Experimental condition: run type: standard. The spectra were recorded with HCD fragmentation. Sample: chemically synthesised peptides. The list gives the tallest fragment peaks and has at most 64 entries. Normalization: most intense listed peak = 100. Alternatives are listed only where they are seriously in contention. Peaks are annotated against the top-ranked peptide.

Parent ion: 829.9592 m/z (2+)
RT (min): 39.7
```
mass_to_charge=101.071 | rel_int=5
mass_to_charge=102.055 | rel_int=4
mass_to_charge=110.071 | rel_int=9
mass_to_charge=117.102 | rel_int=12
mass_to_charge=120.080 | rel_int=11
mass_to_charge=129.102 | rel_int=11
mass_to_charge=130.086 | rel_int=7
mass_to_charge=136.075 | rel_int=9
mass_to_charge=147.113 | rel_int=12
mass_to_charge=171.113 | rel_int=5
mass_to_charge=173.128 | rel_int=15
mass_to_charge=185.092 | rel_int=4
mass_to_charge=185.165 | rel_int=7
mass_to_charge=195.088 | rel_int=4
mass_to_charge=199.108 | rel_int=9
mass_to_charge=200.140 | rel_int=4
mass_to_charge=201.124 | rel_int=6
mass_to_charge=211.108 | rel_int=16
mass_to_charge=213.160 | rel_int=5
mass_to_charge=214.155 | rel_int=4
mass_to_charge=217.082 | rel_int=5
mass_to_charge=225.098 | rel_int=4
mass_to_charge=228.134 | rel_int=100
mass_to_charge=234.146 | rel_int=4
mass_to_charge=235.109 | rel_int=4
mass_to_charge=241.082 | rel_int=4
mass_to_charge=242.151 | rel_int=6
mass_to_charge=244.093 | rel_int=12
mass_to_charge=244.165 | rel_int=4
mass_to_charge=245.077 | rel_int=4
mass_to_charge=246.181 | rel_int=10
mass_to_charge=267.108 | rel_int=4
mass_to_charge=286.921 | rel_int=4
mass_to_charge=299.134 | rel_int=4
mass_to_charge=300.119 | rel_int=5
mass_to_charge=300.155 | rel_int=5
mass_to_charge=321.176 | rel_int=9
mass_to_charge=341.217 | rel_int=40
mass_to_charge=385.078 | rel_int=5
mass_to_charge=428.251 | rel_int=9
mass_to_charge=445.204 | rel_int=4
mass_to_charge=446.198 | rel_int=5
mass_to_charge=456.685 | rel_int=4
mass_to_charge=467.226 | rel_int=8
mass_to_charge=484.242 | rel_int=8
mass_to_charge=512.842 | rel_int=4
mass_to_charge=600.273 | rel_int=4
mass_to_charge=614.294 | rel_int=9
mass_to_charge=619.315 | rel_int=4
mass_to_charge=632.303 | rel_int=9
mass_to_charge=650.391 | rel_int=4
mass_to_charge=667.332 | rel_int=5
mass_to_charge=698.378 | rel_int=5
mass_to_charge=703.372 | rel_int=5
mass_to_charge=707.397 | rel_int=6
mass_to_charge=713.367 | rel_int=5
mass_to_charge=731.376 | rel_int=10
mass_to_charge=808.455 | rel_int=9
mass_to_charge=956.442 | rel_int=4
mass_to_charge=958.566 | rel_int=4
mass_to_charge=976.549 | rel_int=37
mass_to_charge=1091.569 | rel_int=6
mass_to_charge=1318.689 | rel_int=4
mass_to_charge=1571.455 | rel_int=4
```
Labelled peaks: y1 +K (147.113), y2 +V (246.181), y6 (650.391), y8 +TG (808.455), y10 +PA (976.549), y11 +D (1091.569), y13 +VQ (1318.689), b2 +VQ (228.134), b3 +L (341.217), y1-H2O (129.102), y1-NH3 (130.086), b2-NH3 (211.108), a2 (200.140), internal-LV-CO (185.165), internal-LV (213.160), internal-QL-CO (214.155), internal-QL (242.151), internal-QD (244.093), imm Q (101.071), imm F (120.080)
Assignment: VQLVQDPATGGTFVVK
ID confidence: 0.99
PTMs: none
Chemical formula: C75H123N19O23
Theoretical neutral mass: 1657.9039 Da
Intensity explained: 54%
Backbone bonds with an ion: 8 of 15
Precursor neutral mass: 1657.904 Da